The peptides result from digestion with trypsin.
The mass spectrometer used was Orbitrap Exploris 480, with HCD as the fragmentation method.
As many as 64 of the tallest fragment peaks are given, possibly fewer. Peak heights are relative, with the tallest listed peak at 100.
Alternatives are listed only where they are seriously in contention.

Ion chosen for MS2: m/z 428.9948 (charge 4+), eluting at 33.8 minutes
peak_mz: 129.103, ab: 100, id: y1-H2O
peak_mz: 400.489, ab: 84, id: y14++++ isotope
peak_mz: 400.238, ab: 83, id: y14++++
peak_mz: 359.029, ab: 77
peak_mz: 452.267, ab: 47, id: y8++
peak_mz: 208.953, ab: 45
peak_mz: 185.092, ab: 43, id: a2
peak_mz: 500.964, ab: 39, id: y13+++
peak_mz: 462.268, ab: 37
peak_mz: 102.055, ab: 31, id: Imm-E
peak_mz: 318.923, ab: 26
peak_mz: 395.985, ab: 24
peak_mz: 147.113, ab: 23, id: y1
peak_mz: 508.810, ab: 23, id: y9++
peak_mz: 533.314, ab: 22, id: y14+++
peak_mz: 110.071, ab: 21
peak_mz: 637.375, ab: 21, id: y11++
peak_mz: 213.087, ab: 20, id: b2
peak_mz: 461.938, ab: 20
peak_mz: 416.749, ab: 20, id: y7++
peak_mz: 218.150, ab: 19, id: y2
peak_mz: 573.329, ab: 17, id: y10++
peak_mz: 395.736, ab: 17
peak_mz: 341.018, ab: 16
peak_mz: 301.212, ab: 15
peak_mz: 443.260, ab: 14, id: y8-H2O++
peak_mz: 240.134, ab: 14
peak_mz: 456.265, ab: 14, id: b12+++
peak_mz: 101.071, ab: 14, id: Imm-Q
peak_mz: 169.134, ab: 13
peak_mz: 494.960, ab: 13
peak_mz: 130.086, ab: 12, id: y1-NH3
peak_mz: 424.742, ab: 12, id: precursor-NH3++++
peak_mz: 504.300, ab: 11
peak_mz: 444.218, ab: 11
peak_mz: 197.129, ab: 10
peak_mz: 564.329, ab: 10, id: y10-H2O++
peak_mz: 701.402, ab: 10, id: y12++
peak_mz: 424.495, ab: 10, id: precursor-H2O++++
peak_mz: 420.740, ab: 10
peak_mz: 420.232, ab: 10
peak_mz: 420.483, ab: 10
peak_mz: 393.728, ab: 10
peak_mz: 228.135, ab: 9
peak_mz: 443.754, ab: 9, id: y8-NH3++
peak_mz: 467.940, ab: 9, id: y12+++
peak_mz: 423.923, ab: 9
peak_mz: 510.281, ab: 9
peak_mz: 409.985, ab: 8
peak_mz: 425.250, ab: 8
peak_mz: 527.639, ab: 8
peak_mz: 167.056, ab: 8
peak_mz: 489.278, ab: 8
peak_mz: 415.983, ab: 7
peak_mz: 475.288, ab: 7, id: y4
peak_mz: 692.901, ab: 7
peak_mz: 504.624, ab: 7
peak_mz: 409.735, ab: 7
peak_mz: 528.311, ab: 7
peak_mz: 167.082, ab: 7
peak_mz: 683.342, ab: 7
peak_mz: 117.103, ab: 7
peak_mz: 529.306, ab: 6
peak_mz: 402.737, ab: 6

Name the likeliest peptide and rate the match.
{"DPVQKELATQKKEAK": 0.99}